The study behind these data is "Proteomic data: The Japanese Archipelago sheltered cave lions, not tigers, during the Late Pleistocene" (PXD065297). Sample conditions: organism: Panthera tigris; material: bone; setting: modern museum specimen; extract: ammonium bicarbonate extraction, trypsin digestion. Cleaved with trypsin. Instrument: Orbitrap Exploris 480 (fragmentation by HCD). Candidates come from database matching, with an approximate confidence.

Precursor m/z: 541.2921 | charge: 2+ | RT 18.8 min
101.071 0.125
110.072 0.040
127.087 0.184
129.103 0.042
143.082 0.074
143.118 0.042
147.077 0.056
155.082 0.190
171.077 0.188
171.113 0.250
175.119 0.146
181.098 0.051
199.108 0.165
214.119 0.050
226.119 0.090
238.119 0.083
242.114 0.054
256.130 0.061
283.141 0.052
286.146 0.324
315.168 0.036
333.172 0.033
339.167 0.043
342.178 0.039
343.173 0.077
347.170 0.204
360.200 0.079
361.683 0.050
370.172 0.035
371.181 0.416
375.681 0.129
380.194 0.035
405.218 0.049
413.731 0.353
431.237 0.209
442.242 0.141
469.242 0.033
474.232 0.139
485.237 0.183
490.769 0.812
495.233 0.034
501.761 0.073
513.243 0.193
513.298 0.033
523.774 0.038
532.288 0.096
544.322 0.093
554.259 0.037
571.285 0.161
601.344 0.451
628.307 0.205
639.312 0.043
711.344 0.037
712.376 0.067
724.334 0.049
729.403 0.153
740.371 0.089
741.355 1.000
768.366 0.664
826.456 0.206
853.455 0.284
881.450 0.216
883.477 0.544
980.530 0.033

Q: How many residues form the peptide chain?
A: The peptide is 11 residues long.

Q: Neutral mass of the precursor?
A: In daltons, 1080.570, from (m/z − 1.00728) × 2.

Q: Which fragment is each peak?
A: imm(Q) (101.071); int. PG-CO (127.087); int. PG (155.082); a2 (171.113); y1 (175.119); b2-H2O (181.098); b2 (199.108); int. PQ (226.119); b3-H2O (238.119); b3 (256.130); int. GPQ (283.141); y3-NH3 (343.173); y3 (360.200); int. PGPQ (380.194); y8-NH3++ (405.218); y8++ (413.731); y4 (431.237); y9++ (442.242); y10++ (490.769); prec-H2O++ (532.288); y5 (544.322); y6 (601.344); y7-NH3 (712.376); y7 (729.403); y8 (826.456); y9 (883.477); y10 (980.530)

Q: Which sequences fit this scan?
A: TPGPQGIAGQR
Reliability: 99%

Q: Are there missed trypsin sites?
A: None.